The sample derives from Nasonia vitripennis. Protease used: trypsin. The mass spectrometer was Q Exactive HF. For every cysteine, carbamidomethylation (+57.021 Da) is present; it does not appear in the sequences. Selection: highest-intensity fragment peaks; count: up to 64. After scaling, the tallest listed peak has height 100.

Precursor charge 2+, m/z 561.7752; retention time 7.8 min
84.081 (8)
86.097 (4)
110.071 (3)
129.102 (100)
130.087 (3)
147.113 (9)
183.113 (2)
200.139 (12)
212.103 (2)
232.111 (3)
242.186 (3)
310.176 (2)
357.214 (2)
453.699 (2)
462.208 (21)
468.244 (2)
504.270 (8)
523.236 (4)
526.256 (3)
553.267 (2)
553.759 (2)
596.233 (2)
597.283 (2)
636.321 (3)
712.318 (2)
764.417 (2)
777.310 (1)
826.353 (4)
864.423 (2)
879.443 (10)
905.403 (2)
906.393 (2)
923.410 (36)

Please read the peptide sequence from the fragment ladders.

Neutral precursor mass: 1121.536 Da, from m/z 561.7752 at charge 2+.

Stepping through the y ions from the C-terminus, beginning from water plus a proton (19.018):
y1 147.113: +128.095 = K
y2 310.176: +163.063 = Y
y4 468.244: +158.068 = a mass that would fit A + S, or G + T
y5 597.283: +129.039 = E
y7 826.353: +229.070 = a mass that would fit D + N
y8 923.410: +97.057 = P
Last y ion to MH+: 199.13 = a mass that would fit A + K

In the b series, reading runs from the N-terminus and begins at a proton (1.007):
b2 200.139: +199.132 = a mass that would fit A + K
b? 526.256: +326.117 = a mass that would fit Y + Y
b? 712.318: +186.062 = a mass that would fit W, or A + D, or E + G
Last b -> MH+ - H2O (whole peptide): 392.21 = a stretch of undetermined residues

Between the cleavages of b 712.318 and y 468.244, by the precursor mass: 57.01 = G
Between the cleavages of b 712.318 and y 310.176, by the precursor mass: 101.06 = T

Together the steps give <gap 199.132>P<gap 229.070>EGTYK, with each open stretch written as its mass.

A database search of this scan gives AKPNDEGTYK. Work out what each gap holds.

199.132: AK, 199.132 by calculation
229.070: ND, 229.070 by calculation
Peptide mass: 1121.535 Da (calculated).

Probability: 0.99
Ions assigned: y1 147.113 | y2 310.176 | y4 468.244 | y5 597.283 | y7 826.353 | y8 923.410 | y8^2 462.208 | b2 200.139 | b5 526.256 | b7 712.318 | y1-H2O 129.102 | y1-NH3 130.087 | y8-H2O 905.403 | y8-NH3 906.393 | y8-NH3^2 453.699 | b2-NH3 183.113 | p-NH3^2 553.267 | internal PN 212.103 | immonium K-NH3 84.081
Probably mixed in: IKDKISSSDK, 2+, precursor 560.81. Ions: b2 242.186 | b3 357.214 | y5 523.236 | y6 636.321 | y7 764.417 | y8 879.443